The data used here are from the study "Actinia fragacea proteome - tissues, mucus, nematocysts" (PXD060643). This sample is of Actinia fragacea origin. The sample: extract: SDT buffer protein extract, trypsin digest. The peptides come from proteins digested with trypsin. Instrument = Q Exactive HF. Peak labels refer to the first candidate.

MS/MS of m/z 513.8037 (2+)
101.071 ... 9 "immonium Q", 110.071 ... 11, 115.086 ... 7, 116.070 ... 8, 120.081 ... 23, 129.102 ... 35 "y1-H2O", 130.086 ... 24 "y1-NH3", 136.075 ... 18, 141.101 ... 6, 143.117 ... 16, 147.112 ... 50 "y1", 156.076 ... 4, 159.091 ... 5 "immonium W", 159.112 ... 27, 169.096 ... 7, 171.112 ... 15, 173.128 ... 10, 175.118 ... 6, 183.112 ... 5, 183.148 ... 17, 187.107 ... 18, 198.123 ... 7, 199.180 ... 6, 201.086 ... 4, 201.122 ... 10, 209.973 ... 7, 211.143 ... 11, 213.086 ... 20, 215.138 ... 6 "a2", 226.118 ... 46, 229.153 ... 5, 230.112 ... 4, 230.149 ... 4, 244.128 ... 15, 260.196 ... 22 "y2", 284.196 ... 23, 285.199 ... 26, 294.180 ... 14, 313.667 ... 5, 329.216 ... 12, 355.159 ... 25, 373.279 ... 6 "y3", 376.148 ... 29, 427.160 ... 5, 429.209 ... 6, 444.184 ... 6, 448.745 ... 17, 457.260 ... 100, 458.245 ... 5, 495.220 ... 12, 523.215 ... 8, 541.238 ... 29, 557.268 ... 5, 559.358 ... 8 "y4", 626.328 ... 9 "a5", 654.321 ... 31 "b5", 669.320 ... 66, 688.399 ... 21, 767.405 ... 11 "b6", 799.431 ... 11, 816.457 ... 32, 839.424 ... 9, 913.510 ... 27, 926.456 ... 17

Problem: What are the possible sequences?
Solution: ELPQWILK
P(correct): 0.95
Other candidates: none